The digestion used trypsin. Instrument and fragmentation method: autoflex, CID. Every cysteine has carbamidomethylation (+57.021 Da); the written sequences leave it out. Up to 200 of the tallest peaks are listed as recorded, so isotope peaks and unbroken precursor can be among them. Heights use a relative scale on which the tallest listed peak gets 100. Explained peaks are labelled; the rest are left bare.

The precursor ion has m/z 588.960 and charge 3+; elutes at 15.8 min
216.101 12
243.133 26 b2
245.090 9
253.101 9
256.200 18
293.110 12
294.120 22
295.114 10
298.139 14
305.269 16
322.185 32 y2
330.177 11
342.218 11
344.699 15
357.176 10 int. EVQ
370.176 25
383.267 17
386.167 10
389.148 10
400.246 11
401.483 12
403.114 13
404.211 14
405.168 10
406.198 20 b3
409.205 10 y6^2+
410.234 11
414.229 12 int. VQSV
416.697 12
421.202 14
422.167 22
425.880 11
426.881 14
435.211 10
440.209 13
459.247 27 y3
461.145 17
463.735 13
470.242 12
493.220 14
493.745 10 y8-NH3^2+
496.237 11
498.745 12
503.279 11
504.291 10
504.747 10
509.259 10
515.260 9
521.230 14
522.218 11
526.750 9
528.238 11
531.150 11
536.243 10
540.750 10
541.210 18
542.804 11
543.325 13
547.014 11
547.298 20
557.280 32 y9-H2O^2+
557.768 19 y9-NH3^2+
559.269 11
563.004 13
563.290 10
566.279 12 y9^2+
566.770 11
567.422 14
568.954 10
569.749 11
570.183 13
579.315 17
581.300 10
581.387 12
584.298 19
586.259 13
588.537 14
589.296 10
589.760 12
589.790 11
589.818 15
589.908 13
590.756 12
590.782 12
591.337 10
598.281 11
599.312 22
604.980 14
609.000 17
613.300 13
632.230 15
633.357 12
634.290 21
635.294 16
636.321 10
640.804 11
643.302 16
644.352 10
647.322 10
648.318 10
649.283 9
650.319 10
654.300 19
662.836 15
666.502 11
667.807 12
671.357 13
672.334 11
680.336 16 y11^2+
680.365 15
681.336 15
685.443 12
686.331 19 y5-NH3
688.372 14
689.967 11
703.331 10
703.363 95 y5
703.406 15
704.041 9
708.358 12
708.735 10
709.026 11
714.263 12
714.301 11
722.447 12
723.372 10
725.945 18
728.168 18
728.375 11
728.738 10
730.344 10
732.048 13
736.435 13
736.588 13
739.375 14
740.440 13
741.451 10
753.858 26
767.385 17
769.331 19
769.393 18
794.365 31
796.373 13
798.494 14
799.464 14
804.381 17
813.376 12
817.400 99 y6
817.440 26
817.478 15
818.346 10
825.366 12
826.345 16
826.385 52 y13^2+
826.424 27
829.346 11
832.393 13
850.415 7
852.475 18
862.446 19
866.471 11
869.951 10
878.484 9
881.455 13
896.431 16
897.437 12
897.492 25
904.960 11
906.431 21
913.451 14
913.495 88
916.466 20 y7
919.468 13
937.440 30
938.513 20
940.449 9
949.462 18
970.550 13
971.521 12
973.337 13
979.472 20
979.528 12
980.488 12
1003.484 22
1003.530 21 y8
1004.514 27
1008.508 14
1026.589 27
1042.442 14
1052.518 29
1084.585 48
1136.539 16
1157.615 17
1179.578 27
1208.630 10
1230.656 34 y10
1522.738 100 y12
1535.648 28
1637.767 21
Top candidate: IEYEVQSVNPFHFR
Probability: 99%
Other possibilities: none close
Modified residues: none
Calculated monoisotopic mass: 1763.8631 Da
Intensity explained: 20%
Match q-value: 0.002
Observed mass: 1763.858 Da
Stretches of unproven order: P10-F11, F13-R14